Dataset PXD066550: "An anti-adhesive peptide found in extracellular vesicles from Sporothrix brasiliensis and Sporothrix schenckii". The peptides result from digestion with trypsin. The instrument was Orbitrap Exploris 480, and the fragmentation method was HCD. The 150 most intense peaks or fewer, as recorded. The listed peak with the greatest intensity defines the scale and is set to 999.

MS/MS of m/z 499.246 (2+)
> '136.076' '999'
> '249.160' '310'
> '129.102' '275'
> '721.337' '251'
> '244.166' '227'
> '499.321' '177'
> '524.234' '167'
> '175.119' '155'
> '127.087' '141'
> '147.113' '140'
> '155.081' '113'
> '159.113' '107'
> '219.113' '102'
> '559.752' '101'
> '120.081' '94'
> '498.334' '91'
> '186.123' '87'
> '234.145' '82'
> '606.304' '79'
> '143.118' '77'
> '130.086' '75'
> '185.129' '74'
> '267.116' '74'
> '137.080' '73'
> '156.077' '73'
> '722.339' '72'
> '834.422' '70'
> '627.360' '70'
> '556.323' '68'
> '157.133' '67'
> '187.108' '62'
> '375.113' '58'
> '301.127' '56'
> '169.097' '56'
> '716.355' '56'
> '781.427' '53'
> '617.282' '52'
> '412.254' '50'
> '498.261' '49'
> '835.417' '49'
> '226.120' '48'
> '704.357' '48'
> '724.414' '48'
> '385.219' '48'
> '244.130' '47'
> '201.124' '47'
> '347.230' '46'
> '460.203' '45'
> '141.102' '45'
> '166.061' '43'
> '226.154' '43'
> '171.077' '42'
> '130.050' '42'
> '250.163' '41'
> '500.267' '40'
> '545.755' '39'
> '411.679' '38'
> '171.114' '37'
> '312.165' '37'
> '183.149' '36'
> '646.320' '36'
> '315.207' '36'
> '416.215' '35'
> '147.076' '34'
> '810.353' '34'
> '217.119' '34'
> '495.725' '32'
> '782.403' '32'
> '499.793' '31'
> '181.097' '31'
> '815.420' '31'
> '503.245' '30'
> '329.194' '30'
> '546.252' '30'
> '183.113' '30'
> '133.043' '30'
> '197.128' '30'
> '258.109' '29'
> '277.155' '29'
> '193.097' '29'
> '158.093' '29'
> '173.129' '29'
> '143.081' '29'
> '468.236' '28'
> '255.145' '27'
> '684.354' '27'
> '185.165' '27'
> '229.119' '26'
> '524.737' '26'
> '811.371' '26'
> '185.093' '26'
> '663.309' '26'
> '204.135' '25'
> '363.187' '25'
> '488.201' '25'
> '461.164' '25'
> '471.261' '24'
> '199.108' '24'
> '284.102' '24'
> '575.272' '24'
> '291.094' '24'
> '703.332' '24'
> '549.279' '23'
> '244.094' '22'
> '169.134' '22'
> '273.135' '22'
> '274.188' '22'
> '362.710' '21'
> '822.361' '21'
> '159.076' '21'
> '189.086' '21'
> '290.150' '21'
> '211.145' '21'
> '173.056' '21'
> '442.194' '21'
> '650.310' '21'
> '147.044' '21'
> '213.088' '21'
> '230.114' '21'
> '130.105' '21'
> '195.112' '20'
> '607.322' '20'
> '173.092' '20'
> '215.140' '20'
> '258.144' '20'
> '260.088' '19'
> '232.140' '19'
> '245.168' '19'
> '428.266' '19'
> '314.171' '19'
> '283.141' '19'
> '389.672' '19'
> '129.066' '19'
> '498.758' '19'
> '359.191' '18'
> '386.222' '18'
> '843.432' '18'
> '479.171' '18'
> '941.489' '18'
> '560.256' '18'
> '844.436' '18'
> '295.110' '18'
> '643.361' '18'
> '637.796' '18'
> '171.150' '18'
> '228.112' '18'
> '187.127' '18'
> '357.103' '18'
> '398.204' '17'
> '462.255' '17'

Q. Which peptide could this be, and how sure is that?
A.
  YLDGSDLSK (99%)

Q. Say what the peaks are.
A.
Imm-Y 136.076
a2 249.160
y1-H2O 129.102
y7 721.337
y1 147.113
y2 234.145
y6 606.304
y1-NH3 130.086
Imm-Y isotope 137.080
y7 isotope 722.339
y8 834.422
internal DGSD 375.113
y3 347.230
a2 isotope 250.163
y2-NH3 217.119
b2 277.155
y7-H2O 703.332
y1-H2O isotope 130.105
internal DGS 260.088
y4 462.255